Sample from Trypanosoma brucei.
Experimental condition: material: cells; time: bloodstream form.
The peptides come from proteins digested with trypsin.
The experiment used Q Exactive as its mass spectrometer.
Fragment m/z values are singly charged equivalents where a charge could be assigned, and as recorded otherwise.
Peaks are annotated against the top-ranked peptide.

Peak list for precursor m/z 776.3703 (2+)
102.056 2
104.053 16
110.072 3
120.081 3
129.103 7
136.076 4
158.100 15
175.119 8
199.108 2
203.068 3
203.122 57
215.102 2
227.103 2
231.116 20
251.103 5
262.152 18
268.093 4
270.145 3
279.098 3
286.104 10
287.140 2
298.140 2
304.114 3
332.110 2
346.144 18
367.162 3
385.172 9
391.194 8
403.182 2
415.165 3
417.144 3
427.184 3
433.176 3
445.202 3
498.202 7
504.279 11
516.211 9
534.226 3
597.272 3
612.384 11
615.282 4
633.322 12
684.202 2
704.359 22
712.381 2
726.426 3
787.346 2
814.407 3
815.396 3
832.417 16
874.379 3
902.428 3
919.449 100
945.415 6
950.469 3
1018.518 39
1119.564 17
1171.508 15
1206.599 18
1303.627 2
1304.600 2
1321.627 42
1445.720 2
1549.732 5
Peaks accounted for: immonium E = 102.056, immonium M = 104.053, y1 = 175.119, int DS = 203.068, a2 = 203.122, int VD = 215.102, b2 = 231.116, y2 = 262.152, int DST-18 = 286.104, int DST = 304.114, b3 = 346.144, y3 = 391.194, int VDST = 403.182, b4-18 = 415.165, b4 = 433.176, y4 = 504.279, b5-18 = 516.211, b5 = 534.226, b6-18 = 615.282, y5 = 633.322, y6 = 704.359, y7-18 = 814.407, y7-17 = 815.396, y7 = 832.417, y8-17 = 902.428, y8 = 919.449, y9 = 1018.518, y10 = 1119.564, y11 = 1206.599, y12-17 = 1304.600, y12 = 1321.627
Likeliest peptide: MVDSTVSQAELESR
Confidence: very strong
Mods: none; Formula: C62H106N18O26S; Calculated mass: 1550.7246 Da; Precursor error: +0.9 ppm; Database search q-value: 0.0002; Precursor neutral mass: 1550.726 Da